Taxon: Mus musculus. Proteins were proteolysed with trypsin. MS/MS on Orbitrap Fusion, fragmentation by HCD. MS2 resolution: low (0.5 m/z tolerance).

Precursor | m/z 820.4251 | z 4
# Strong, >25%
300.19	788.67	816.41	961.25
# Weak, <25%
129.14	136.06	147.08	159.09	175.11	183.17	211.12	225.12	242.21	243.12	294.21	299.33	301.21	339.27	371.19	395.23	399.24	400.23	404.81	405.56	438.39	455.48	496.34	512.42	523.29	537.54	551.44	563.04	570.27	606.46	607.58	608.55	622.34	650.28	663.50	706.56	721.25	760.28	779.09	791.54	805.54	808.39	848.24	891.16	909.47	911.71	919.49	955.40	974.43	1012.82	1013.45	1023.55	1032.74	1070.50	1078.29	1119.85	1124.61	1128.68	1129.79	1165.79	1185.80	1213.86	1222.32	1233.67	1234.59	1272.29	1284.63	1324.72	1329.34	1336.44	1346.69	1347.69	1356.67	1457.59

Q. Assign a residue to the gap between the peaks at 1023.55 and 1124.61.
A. The observed gap, 101.06, agrees with the residue mass of threonine (T), 101.05.

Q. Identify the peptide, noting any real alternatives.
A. (ac)-SIGVPIKVLHEAEGHIVTCETNTGEVYRGK (99%)

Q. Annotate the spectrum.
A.
300.19: b3
919.49: b26(3+)
1013.45: b19(2+)
808.39: y7
848.24: y23(3+)
805.54: b15(2+)
1128.68: b21(2+)
891.16: y24(3+)
1078.29: b20(2+)
909.47: y8
911.71: b17(2+)
225.12: b2-18
622.34: y5
1165.79: y21(2+)
399.24: b4
1185.80: b22(2+)
129.14: y1-18
1023.55: y9
1222.32: y22(2+)
523.29: y4
608.55: b11(2+)
243.12: b2
136.06: imm(Y)
371.19: a4
1124.61: y10
404.81: y7(2+)
512.42: y9(2+)
400.23: b4 iso1
147.08: y1

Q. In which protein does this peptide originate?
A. Small nuclear ribonucleoprotein Sm D3 (Snrpd3, P62320), residues 2 to 31.

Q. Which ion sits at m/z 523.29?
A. Identity of m/z 523.29: y4 - the last 4 residues (YRGK), charge 1+.